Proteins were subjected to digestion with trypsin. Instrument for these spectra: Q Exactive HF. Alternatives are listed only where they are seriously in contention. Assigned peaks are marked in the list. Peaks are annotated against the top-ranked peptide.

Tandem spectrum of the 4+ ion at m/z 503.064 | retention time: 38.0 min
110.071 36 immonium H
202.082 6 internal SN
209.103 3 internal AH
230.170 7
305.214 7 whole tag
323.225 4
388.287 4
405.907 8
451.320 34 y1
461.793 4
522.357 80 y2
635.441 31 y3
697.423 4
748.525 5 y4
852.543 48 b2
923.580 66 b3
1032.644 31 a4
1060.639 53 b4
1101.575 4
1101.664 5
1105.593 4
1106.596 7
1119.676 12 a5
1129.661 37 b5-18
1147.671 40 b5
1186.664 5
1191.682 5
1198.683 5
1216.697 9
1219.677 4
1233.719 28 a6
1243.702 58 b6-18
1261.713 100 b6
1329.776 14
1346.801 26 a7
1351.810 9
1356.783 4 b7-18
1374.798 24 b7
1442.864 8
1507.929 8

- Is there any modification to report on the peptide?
  Yes. Reportable: a TMTpro tag on the N-terminus, a TMTpro tag on K1 and a TMTpro tag on K10.

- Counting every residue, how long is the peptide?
  It has 10 residues.

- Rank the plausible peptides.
  (tmtpro)-K(tmtpro)DAHSNLLAK(tmtpro)
Confidence: very high